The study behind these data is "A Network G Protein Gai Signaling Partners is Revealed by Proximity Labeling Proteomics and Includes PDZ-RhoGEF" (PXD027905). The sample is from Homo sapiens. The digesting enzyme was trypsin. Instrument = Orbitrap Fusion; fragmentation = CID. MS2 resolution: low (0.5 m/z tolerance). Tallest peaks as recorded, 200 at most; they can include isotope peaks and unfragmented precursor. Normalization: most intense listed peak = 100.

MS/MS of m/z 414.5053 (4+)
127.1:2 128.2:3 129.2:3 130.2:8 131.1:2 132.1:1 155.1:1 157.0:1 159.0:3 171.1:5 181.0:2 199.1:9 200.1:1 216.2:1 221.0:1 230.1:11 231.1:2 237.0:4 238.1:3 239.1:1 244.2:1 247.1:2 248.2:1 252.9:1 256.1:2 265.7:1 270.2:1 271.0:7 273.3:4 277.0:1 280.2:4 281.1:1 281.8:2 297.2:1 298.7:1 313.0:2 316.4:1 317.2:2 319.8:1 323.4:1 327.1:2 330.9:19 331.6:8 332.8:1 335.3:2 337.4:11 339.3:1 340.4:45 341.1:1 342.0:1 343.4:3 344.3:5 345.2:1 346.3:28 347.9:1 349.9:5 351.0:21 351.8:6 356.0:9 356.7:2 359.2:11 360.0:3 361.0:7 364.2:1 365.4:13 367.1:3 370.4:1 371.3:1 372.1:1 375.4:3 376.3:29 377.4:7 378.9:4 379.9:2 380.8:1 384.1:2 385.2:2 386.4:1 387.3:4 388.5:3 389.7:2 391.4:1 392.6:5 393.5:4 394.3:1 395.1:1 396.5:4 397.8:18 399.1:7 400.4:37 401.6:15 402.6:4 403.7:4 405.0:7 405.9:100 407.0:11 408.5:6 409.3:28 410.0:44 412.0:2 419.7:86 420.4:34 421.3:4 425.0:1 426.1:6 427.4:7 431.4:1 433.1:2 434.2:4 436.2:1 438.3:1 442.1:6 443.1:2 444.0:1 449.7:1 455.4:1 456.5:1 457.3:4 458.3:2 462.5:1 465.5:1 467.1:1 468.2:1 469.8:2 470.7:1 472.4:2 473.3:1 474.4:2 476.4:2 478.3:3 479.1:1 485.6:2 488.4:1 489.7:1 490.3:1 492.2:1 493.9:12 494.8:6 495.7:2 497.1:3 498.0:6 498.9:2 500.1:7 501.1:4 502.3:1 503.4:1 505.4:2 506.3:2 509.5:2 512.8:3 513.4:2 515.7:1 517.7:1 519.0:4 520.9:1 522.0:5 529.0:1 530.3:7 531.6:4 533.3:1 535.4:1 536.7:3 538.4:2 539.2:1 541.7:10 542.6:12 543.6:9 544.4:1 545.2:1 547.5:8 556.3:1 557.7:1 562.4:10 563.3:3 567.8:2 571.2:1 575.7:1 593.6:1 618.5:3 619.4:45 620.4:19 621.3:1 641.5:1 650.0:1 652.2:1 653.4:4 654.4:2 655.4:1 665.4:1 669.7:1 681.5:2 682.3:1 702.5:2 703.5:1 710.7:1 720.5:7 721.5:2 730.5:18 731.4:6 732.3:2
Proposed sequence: (tmt)-NK(tmt)HPTGWK(tmt), probability 98%
Molecular formula: C68[13C]12H126N17[15N]3O17
Calculated mass: 1653.9923 Da
Error: -0.2 ppm
Explained intensity: 27%
Bonds covered: 6 of 7
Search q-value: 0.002
From protein: Signal-induced proliferation-associated 1-like protein 3 (SIPA1L3, O60292)
Position in protein: 1453-1460
Observed mass: 1653.992 Da
Order taken from the database: K2-H3
Matched peaks:
y1: 376.3
y2: 562.4
y3: 619.4
y4: 720.5
y5 2+: 409.3
b1: 344.3
b3 2+: 419.7
b6 3+: 365.4
y1-NH3: 359.2
y5-H2O 2+: 400.4
imm. W: 159.0
y1 iso1: 377.4
y2 iso1: 563.3
y3 iso1: 620.4
y4 iso1: 721.5